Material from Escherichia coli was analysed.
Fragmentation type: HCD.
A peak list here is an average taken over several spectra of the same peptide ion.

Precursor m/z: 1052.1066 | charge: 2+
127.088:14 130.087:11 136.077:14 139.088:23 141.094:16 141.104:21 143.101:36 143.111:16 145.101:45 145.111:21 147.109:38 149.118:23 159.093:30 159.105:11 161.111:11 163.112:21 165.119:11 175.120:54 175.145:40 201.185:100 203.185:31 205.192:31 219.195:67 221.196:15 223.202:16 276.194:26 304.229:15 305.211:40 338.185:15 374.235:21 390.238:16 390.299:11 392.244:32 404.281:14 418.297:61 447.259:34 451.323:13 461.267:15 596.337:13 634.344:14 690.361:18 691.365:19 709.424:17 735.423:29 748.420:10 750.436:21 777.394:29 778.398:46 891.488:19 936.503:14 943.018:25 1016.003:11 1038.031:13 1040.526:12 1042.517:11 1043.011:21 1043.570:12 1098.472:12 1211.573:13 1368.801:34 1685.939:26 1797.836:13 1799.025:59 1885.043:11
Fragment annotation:
m/z 136.077: imm. Y
m/z 159.093: imm. W
m/z 175.120: y1
m/z 305.211: tag ion
m/z 338.185: y2
m/z 390.238: int. LLY
m/z 390.299: a1
m/z 418.297: b1
m/z 735.423: b4
m/z 750.436: y5
m/z 936.503: y7
m/z 1368.801: y8
m/z 1685.939: y11
Peptide call: [iTRAQ8plex]-LTTDK[iTRAQ8plex]GEWLLYR 0.99
Modified residues: an iTRAQ 8-plex tag on the N-terminus and an iTRAQ 8-plex tag on K5
Calculated mass: 2102.1985 Da
Intensity explained: 24%
Backbone bonds with an ion: 6 of 11
Source protein: Glycine--tRNA ligase beta subunit (glyS, P00961)
Taxon: Escherichia coli
Order not fixed by the main ion series: T2-D4, G6-E7, W8-L10